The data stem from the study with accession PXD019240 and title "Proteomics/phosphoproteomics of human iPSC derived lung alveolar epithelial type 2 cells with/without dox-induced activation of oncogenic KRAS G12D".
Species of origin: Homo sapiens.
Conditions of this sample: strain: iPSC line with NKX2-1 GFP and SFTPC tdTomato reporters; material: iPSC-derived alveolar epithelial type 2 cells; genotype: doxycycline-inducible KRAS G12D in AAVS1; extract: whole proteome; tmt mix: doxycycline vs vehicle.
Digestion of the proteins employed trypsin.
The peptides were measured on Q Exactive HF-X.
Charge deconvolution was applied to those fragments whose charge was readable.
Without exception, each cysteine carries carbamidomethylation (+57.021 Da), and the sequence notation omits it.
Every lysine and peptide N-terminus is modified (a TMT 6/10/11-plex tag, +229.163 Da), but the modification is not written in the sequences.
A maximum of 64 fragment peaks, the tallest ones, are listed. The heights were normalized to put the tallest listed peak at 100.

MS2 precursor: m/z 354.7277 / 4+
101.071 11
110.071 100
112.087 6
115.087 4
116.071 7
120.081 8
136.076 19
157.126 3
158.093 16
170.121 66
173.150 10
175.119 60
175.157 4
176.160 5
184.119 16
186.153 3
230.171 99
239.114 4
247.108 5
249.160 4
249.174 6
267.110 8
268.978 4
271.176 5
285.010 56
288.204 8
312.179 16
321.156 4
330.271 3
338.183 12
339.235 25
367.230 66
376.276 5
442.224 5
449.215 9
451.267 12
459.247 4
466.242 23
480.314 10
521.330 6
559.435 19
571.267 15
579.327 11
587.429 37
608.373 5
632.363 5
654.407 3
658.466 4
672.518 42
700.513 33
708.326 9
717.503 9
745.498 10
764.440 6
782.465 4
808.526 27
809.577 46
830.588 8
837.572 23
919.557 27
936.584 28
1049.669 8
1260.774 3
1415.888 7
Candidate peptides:
  HLQKYLR | 0.99
Mods: only the fixed ones
Share of listed intensity explained: 49%
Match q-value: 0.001
Taxon: Homo sapiens
Neutral mass: 1414.882 Da
Labelled peaks: immonium Q (101.07), immonium H (110.07), immonium R-NH3 (112.09), immonium Y (136.08), y1-NH3+ (158.09), y1+ (175.12), b1++ (184.12), tag ion (230.17), y2-NH3+ (271.18), y2+ (288.20), a1+ (339.24), b1+ (367.23), y3+ (451.27), b2+ (480.31), b3+ (608.37), y4+ (808.53), y5-NH3+ (919.56), y5+ (936.58), y6+ (1049.67), prec+ (1415.89)